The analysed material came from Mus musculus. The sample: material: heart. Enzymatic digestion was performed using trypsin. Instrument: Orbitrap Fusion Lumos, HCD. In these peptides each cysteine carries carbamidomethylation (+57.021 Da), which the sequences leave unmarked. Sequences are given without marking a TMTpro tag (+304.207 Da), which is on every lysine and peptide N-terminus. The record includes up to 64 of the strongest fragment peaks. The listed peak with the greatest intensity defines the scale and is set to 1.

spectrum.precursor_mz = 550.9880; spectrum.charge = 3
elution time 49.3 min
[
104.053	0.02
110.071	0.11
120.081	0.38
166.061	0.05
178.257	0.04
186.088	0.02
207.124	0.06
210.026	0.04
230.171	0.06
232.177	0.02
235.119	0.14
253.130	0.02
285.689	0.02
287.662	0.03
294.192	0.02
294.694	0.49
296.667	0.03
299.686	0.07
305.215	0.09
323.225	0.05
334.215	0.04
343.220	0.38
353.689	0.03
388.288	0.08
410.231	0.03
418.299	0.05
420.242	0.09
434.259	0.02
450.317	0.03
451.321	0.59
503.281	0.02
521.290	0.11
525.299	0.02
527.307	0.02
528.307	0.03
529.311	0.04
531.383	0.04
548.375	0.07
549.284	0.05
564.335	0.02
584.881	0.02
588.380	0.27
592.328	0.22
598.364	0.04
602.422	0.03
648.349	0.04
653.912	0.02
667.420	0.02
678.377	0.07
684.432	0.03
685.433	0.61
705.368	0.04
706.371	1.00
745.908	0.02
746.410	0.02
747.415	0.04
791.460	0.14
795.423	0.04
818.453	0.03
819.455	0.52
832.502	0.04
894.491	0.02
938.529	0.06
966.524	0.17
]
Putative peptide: DTANLFPHK, almost certain
Monoisotopic mass: 1649.9386 Da | Precursor error: +2.1 ppm | Cleavages seen: 8 of 8 | Organism: Mus musculus
Assigned peaks:
451.321 y1
588.380 y2
294.694 y2++
685.433 y3
343.220 y3++
832.502 y4
420.242 b1
521.290 b2
592.328 b3
706.371 b4
819.455 b5
966.524 b6
667.420 y3-H2O
503.281 b2-H2O
564.335 a3
678.377 a4
791.460 a5
938.529 a6
186.088 internal-AN
207.124 internal-PH-CO
235.119 internal-PH
110.071 H immonium
120.081 F immonium
305.215 cleaved tag